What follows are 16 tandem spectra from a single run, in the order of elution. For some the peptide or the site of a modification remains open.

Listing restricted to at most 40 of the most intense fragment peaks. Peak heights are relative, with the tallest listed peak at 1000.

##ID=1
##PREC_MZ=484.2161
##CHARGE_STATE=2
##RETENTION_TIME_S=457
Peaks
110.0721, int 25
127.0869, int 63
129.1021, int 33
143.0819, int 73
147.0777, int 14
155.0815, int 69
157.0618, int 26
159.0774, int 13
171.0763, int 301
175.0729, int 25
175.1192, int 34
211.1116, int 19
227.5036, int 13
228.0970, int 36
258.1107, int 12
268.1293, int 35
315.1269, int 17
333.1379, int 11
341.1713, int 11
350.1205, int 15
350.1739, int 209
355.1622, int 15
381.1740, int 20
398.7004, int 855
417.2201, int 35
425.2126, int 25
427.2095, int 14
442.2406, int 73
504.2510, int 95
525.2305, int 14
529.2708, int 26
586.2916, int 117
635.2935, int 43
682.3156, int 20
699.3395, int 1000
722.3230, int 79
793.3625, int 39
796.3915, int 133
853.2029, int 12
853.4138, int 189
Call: SSASMSGGAGR
Assignment confidence: 90%
Assignments: 147.08 (a2), 157.06 (b2-H2O), 175.07 (b2), 175.12 (y1), 228.10 (b3-H2O), 315.13 (b4-H2O), 333.14 (b4), 417.22 (y5), 504.25 (y6), 635.29 (y7), 722.32 (y8), 793.36 (y9)

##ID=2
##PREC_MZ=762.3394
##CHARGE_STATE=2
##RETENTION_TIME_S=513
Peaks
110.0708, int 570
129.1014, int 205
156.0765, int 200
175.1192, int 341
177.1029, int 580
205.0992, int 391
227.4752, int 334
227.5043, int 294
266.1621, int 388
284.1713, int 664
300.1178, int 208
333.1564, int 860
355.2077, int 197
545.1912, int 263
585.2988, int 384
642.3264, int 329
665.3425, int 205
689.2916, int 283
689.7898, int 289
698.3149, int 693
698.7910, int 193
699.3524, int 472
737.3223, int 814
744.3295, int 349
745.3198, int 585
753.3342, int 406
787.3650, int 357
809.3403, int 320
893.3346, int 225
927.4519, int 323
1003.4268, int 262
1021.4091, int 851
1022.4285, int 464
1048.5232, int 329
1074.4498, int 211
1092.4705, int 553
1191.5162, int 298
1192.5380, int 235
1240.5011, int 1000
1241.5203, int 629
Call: GFQVAPDHHNDHK plus a sodium ion in place of a proton (+21.982 Da), site not determined
Assignment confidence: 90%
Assignments: 110.07 (H immonium), 129.10 (y1-H2O), 177.10 (a2), 205.10 (b2), 266.16 (y2-H2O), 284.17 (y2), 333.16 (b3), 689.29 (b12²⁺), 689.79 (b12²⁺ iso1), 737.32 (b7), 753.33 (p-H2O²⁺), 787.37 (y6), 1003.43 (y8-H2O), 1021.41 (y8), 1074.45 (y9-H2O), 1092.47 (y9), 1191.52 (y10), 1240.50 (b11)

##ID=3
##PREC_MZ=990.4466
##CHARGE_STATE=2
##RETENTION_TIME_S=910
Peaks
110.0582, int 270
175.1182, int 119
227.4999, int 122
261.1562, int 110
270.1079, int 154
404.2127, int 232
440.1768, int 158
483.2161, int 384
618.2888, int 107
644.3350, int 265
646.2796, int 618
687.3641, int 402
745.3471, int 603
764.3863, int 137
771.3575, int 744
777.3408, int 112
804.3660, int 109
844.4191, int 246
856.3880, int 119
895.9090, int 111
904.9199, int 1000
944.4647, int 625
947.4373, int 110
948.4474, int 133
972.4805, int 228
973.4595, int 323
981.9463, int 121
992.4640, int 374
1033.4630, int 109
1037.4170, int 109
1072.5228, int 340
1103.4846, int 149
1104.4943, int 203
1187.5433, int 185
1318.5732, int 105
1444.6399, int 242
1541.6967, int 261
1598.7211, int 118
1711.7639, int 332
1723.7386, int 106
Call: KQEEFDVANNC(+57.02)PSQANK selected as M+1
Assignment confidence: 45%
Other candidates: KQEEFDVANN(+0.98)C(+57.02)PSQANK (confidence 15%); KQEEFDVAN(+0.98)NC(+57.02)PSQANK (confidence 15%); other (confidence 25%)
Assignments for the leading candidate: 261.16 (y2), 644.34 (y6), 777.34 (b6), 804.37 (y7), 947.44 (b8), 948.45 (b8 iso1), 1103.48 (y10), 1104.49 (y10 iso1)

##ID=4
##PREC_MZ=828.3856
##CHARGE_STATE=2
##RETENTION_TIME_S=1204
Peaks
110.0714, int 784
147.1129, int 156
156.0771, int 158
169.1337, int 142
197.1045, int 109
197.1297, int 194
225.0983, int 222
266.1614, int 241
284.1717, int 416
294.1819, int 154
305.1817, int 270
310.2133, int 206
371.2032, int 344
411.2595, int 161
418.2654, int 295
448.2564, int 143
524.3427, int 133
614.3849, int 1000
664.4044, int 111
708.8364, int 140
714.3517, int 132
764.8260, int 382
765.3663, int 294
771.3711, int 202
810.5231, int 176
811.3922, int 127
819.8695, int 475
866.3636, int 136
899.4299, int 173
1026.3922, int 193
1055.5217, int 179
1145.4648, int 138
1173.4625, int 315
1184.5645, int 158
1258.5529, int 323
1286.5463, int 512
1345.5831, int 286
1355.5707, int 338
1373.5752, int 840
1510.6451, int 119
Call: GPM(+15.99)GLEGVQGPP(+15.99)GSQGR
Assignment confidence: 25%
Other candidates: GP(+15.99)MGLEGVQGPP(+15.99)GSQGR (confidence 5%); other (confidence 70%)
The fragments leave the site open.
Assignments for the leading candidate: 714.35 (y7), 771.37 (y8), 899.43 (y9), 1055.52 (y11), 1184.56 (y12)

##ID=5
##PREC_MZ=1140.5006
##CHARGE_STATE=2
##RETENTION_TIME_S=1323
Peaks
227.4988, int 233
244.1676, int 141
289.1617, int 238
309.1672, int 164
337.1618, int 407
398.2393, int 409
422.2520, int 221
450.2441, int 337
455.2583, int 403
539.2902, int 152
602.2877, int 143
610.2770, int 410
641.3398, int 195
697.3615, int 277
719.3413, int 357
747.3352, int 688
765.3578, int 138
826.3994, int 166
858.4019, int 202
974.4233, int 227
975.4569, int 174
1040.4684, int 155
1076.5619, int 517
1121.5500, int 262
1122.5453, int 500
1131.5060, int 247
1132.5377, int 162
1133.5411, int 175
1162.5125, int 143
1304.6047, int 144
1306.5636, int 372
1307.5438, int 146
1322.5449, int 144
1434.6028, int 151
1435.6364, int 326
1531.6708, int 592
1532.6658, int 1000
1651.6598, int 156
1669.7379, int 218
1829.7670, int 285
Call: AAGHIC(+57.02)HPLC(+57.02)SSEGC(+57.02)WGPGPK selected as M+2
Assignment confidence: 99%
Assignments: 244.17 (y2), 309.17 (a4), 337.16 (b4), 398.24 (y4), 422.25 (a5), 450.24 (b5), 455.26 (y5), 610.28 (b6), 641.34 (y6), 719.34 (a7), 747.34 (b7), 858.40 (y8), 1434.60 (y13), 1531.67 (y14), 1532.67 (y14 iso1)

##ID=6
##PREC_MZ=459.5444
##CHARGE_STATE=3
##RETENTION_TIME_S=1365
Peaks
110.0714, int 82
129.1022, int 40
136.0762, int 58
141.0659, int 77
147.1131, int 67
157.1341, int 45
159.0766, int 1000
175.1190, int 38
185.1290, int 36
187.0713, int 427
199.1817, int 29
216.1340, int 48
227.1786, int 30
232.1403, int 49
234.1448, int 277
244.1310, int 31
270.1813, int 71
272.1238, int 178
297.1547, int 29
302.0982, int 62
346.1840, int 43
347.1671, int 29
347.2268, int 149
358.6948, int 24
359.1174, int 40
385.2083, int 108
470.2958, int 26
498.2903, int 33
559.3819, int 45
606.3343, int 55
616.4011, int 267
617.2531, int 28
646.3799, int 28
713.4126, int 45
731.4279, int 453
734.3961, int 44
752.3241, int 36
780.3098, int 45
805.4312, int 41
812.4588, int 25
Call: C(+39.99)RPGYYHLDGR
Assignment confidence: 35%
Other candidates: other (confidence 65%)
Assignments: 110.07 (H immonium), 136.08 (Y immonium), 175.12 (y1), 232.14 (y2), 347.17 (y3), 617.25 (b5), 780.31 (b6)

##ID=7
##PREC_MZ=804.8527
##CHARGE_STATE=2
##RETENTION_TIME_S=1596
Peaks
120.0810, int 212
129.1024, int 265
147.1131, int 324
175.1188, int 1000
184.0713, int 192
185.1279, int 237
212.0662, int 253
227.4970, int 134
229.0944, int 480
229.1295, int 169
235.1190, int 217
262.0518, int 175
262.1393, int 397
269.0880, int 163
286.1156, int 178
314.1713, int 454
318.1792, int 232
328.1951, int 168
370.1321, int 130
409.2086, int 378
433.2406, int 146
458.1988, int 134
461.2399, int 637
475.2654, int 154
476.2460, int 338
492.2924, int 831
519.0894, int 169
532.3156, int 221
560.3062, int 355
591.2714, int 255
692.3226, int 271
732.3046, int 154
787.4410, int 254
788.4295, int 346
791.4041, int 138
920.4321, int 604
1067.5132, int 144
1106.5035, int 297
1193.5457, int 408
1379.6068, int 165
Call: NNGESWDLTDSAGNK selected as M+1
Assignment confidence: 99%
Assignments: 129.10 (y1-H2O), 147.11 (y1), 212.07 (b2-NH3), 229.09 (b2), 269.09 (b3-NH3), 286.12 (b3), 318.18 (y3), 476.25 (y5), 591.27 (y6), 692.32 (y7), 920.43 (y9), 1106.50 (y10), 1193.55 (y11), 1379.61 (y13)

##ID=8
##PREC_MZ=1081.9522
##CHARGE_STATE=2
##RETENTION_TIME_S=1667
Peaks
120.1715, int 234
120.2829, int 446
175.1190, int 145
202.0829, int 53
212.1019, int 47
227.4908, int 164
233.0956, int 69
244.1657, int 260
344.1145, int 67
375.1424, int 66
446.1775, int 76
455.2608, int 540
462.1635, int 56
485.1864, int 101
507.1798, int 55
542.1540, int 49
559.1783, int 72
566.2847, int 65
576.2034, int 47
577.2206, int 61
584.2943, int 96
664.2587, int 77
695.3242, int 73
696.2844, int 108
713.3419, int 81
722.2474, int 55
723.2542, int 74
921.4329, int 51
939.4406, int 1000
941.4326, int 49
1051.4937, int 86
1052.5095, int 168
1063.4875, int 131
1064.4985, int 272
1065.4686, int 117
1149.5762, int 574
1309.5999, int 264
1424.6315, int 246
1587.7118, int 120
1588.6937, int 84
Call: MTN(+0.98)NNYDC(+57.02)PLPEEEPNPK
Assignment confidence: 60%
Other candidates: MTNN(+0.98)NYDC(+57.02)PLPEEEPNPK (confidence 40%)
The fragments leave the site open.
Assignments for the leading candidate: 212.10 (int. PN), 233.10 (b2), 244.17 (y2), 455.26 (y4), 462.16 (b4), 485.19 (int. PEEE), 507.18 (int. N(+0.98)NNY), 559.18 (b5-NH3), 566.28 (y5-H2O), 576.20 (b5), 584.29 (y5), 695.32 (y6-H2O), 696.28 (int. PEEEPN), 713.34 (y6), 722.25 (b6-NH3), 921.43 (y8-H2O), 939.44 (y8), 1052.51 (y9), 1149.58 (y10), 1309.60 (y11), 1424.63 (y12), 1587.71 (y13)

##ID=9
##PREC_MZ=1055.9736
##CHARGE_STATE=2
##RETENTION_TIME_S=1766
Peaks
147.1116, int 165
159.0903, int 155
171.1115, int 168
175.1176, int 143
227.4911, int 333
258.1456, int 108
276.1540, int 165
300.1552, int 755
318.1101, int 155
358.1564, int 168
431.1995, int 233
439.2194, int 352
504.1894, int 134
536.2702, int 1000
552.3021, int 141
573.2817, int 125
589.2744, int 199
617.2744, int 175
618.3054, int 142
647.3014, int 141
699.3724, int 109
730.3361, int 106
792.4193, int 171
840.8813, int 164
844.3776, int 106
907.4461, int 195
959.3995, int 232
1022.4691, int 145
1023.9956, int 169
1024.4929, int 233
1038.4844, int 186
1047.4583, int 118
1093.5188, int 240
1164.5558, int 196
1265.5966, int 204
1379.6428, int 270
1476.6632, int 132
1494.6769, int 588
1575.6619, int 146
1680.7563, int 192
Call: LGEMWN(+0.98)NTAADDKQPYEK
Assignment confidence: 95%
Other candidates: LGEMWNN(+0.98)TAADDKQPYEK (confidence 5%)
The fragments leave the site open.
Assignments for the leading candidate: 147.11 (y1), 159.09 (W immonium), 171.11 (b2), 258.15 (y2-H2O), 276.15 (y2), 300.16 (b3), 318.11 (int. GEM), 431.20 (b4), 439.22 (y3), 504.19 (int. GEMW), 536.27 (y4), 617.27 (b5), 647.30 (y5-NH3), 792.42 (y6), 840.88 (y14²⁺), 907.45 (y7), 1022.47 (y8), 1047.46 (p-NH3²⁺), 1093.52 (y9), 1164.56 (y10), 1265.60 (y11), 1379.64 (y12), 1476.66 (y13-H2O), 1494.68 (y13), 1575.66 (b14), 1680.76 (y14)

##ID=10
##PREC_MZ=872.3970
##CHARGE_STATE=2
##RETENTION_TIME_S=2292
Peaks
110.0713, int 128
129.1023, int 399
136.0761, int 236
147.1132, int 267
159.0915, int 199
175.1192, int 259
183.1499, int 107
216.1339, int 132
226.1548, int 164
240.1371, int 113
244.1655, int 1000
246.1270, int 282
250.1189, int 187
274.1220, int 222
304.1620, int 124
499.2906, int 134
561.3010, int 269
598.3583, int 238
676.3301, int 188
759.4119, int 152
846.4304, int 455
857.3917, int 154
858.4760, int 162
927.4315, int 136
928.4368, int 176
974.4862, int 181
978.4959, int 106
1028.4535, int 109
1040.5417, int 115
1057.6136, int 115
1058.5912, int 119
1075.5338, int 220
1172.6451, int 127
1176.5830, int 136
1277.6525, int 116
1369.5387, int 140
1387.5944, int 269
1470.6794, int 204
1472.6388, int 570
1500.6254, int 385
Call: IC(+57.02)SEDIEC(+57.02)SGLTIPK with a sodium ion in place of a proton (+21.982 Da) (unlocalised)
Assignment confidence: 40%
Other candidates: other (confidence 60%)
Assignments: 129.10 (y1-H2O), 147.11 (y1), 226.15 (y2-H2O), 244.17 (y2), 246.13 (a2), 274.12 (b2), 1369.54 (b12-H2O), 1470.68 (y13), 1472.64 (a13), 1500.63 (b13)

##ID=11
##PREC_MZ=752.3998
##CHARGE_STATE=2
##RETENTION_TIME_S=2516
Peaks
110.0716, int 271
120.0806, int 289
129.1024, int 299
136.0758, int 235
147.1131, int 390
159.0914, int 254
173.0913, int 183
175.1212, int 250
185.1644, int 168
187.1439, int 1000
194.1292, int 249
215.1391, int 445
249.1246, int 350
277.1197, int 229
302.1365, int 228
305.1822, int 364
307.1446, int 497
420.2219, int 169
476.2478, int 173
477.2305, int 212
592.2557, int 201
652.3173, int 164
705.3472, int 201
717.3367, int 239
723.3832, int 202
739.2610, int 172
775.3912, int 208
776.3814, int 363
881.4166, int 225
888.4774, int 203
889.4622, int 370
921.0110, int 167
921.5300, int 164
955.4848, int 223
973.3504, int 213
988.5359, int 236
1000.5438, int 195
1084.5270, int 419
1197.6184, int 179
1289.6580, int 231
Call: TITAEVLAIDGN(+0.98)TGK
Assignment confidence: 98%
Assignments: 129.10 (y1-H2O), 147.11 (y1), 187.14 (a2), 215.14 (b2), 302.14 (int. TAE), 305.18 (y3), 477.23 (y5), 592.26 (y6), 705.35 (y7), 776.38 (y8), 889.46 (y9), 988.54 (y10), 1289.66 (y13)

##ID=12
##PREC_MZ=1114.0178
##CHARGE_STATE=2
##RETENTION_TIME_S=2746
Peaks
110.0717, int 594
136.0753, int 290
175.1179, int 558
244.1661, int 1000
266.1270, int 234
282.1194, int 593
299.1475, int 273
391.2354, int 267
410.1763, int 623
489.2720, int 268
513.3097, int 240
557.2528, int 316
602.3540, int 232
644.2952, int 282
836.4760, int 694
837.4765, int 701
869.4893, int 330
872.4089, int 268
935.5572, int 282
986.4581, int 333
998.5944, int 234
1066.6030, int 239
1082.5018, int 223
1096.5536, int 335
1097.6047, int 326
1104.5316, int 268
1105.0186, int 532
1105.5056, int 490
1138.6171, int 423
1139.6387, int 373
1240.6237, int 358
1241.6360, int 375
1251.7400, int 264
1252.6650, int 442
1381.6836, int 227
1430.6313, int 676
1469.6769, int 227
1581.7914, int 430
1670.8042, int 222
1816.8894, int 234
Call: GSHQFSLDNPDYQQAFFPK selected as M+1
Assignment confidence: 90%
Assignments: 110.07 (H immonium), 136.08 (Y immonium), 244.17 (y2), 282.12 (b3), 391.24 (y3), 410.18 (b4), 557.25 (b5), 1104.53 (p-H2O²⁺), 1105.02 (p-NH3²⁺), 1240.62 (y10), 1241.64 (y10 iso1), 1469.68 (y12), 1816.89 (y15)

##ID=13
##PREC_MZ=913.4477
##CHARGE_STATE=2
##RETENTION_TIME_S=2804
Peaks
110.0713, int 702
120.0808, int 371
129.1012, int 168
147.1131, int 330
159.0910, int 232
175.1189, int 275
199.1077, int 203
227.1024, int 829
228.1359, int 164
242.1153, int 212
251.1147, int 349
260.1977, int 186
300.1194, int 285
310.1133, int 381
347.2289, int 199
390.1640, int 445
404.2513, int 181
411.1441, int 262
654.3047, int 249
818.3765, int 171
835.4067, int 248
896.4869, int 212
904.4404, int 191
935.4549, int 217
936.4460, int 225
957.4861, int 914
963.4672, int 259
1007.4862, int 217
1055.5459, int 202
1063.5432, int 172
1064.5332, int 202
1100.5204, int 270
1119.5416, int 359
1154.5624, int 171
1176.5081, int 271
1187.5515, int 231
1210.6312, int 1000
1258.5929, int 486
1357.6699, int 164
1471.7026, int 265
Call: GPSLNVASPESDFGVSLK plus a sodium ion in place of a proton (+21.982 Da), site not determined
Assignment confidence: 90%
Assignments: 120.08 (F immonium), 129.10 (y1-H2O), 147.11 (y1), 242.12 (b3), 260.20 (y2), 347.23 (y3), 835.41 (y8-NH3), 904.44 (p-H2O²⁺), 1100.52 (y10), 1176.51 (b12), 1187.55 (y11), 1258.59 (y12), 1357.67 (y13), 1471.70 (y14)

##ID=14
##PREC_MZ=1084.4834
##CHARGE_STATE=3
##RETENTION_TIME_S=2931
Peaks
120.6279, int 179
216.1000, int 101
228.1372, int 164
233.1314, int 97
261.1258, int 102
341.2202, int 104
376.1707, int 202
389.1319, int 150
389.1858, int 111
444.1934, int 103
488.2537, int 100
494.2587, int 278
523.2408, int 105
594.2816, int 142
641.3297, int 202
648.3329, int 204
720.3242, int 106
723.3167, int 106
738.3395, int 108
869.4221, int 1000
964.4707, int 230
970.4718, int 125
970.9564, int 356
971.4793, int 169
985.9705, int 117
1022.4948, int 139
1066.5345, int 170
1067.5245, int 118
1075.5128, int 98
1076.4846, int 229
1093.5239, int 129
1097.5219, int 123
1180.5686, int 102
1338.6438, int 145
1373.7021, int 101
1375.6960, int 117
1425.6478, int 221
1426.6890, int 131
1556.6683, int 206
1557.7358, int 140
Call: GSDELFSAC(+57.02)VTNGPFIMSGTSASTAN(+0.98)GNDSKK
Assignment confidence: 55%
Other candidates: other (confidence 45%)
Assignments: 389.13 (b4), 389.19 (int. IMSG), 648.33 (y6), 985.97 (y20²⁺), 1022.49 (y10), 1075.51 (y11-H2O), 1076.48 (y11-NH3), 1093.52 (y11), 1425.65 (y15), 1556.67 (y16)

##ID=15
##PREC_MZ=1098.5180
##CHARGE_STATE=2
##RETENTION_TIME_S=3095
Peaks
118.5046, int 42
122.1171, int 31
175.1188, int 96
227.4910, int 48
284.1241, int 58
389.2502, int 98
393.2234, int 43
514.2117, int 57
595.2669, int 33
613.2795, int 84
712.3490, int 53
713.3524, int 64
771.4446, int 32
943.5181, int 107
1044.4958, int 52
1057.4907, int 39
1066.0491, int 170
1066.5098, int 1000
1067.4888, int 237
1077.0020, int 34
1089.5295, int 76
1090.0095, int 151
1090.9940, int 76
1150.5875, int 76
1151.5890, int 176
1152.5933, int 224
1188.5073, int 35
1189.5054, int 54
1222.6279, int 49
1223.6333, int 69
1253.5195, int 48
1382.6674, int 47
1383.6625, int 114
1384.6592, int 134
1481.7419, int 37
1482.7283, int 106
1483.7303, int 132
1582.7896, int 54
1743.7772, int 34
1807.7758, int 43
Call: unknown

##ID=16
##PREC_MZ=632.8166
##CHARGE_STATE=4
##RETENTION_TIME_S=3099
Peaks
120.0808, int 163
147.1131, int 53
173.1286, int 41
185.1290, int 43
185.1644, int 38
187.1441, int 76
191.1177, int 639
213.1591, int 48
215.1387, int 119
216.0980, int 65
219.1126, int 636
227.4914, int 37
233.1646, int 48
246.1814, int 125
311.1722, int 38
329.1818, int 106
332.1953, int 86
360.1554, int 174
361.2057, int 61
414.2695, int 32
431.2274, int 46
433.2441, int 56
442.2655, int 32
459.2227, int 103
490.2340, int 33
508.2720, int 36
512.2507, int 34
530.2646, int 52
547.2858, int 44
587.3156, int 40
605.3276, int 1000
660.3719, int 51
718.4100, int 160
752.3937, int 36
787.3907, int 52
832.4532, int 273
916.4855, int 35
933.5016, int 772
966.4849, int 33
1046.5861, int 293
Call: no reliable match

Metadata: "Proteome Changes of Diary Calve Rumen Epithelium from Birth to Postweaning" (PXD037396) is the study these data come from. Origin (species): Bos taurus. Conditions of this sample: strain: Holstein; material: rumen epithelium. Peptides were generated by digestion with trypsin. Instrument = Q Exactive HF; fragmentation = HCD.